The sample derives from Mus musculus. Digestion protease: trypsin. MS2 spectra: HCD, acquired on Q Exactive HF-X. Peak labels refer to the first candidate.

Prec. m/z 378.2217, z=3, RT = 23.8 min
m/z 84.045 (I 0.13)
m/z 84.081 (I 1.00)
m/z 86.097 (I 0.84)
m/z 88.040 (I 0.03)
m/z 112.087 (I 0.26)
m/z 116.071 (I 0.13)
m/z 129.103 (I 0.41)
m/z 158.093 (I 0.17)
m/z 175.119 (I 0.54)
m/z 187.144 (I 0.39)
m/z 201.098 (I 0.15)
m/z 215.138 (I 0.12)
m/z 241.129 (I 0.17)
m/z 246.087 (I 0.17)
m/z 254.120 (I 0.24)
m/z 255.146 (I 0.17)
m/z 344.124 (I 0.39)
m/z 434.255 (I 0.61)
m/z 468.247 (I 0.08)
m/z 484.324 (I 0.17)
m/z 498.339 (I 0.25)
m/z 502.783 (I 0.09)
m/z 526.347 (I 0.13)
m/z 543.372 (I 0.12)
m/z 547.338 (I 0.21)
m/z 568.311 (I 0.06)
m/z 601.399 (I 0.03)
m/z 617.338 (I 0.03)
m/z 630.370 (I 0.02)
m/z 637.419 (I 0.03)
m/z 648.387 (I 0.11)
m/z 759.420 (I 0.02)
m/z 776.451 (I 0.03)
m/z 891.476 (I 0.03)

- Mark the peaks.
  434.26 -> y3 +MRK, 547.34 -> y4 +I, 648.39 -> y5 +T, 776.45 -> y6 +Q, 891.48 -> y7 +D, 502.78 -> y8^2 +L, 129.10 -> y1-H2O, 630.37 -> y5-H2O, 759.42 -> y6-NH3, 468.25 -> b4-NH3, 568.31 -> b5-H2O, 84.05 -> immonium Q-NH3, 84.08 -> immonium K-NH3, 86.10 -> immonium L/I, 88.04 -> immonium D, 112.09 -> immonium R-NH3

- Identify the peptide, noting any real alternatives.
  KLDQTIMRK (prob. 0.99)

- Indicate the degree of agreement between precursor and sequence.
  Calc. m/z 378.2217, error -0.1 ppm.

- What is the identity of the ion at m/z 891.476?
  m/z 891.476, ion y7, the last 7 residues (DQTIMRK), charge 1+.

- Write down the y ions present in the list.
  y3, y4, y5, y6, y7 and y8.